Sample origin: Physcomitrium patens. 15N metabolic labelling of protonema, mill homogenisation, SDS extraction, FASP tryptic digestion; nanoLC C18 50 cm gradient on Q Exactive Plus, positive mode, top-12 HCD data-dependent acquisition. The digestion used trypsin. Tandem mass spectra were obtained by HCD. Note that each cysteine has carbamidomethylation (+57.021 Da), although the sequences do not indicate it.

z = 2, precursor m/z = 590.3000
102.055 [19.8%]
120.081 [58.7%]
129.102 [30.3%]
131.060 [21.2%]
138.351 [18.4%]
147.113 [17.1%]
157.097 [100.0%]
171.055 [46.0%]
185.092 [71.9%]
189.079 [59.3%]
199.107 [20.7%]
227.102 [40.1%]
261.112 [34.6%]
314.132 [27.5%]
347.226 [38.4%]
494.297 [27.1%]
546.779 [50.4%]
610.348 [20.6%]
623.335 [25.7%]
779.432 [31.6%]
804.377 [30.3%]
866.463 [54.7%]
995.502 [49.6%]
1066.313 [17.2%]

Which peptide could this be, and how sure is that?
SPESGVEFTVK, confident, 99%

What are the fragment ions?
102.055 [immonium E], 120.081 [immonium F], 129.102 [y1-H2O], 147.113 [y1], 157.097 [a2], 185.092 [b2], 199.107 [int(PE-CO)], 227.102 [int(PE)], 314.132 [b3], 347.226 [y3], 494.297 [y4], 546.779 [y10 2+], 623.335 [y5], 779.432 [y7], 866.463 [y8], 995.502 [y9]